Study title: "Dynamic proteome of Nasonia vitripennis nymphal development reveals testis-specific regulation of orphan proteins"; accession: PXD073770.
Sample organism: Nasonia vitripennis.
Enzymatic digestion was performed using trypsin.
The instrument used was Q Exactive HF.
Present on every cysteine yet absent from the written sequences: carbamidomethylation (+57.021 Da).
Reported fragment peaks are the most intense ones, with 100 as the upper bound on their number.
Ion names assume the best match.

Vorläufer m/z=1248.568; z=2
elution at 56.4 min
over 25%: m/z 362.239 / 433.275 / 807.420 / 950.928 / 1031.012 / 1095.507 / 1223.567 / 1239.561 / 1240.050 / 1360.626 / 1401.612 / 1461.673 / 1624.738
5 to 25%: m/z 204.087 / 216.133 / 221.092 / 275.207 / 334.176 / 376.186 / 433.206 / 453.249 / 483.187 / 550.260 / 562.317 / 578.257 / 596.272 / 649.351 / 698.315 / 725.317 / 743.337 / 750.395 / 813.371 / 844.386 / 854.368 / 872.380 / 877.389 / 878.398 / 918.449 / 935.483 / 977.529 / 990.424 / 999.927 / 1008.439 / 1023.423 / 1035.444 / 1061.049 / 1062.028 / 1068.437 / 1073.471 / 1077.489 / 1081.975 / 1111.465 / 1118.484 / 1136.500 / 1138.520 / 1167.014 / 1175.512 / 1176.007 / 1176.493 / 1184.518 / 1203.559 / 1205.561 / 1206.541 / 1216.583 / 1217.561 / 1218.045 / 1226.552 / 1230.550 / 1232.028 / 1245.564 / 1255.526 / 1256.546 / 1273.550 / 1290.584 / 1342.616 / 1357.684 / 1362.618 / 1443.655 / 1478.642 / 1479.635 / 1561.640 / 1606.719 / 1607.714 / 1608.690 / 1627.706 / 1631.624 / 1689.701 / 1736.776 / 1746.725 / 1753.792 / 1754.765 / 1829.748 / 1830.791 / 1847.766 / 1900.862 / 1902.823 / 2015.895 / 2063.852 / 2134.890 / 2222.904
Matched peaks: parent-NH3++ (1240.050), y12 (1360.626), parent-H2O++ (1239.561), y13 (1461.673), y16++ (950.928), y14 (1624.738), y10 (1095.507), y11 (1223.567), y4 (433.275), y8 (807.420), b11 (1401.612), y3 (362.239), b10 (1273.550), y6 (649.351), b5 (596.272), y15 (1753.792), y18++ (1081.975), b3 (334.176), y11-NH3 (1206.541), internal-SK (216.133), b7 (872.380), y16 (1900.862), b20++ 13C (1176.007), y17++ (1008.439), y2 (275.207), b13 (1689.701), b17 (2063.852), y9 (935.483), y17 (2015.895), b18 (2134.890), b12 (1561.640), b10-H2O (1255.526), b2 (221.092), y20++ (1167.014), b20++ (1175.512), a10 (1245.564), y11-H2O (1205.561), y19++ (1138.520), b8 (1035.444), y14-NH3 (1607.714), b9-H2O (1118.484), b5-H2O (578.257), b15 (1847.766), internal-GLFD (433.206), y5 (562.317), y9-NH3 (918.449), y12-H2O (1342.616), b9 (1136.500), b14 (1746.725), b6 (743.337), y13-H2O (1443.655), internal-LFD (376.186), y15++ (877.389), y14-H2O (1606.719), b19++ (1111.465), b15-H2O (1829.748), y10-H2O (1077.489), y17-NH3++ (999.927), y7 (750.395), y18-NH3++ (1073.471), a7 (844.386), b17-H2O++ (1023.423), b7-H2O (854.368)
Peptide candidates:
1. YGLFDFEYTHQCQGTSEASKK (0.90)
Modified residues: only the fixed ones | Formula: C110H158N28O37S | Share of listed intensity explained: 78% | Bonds covered: 20 of 20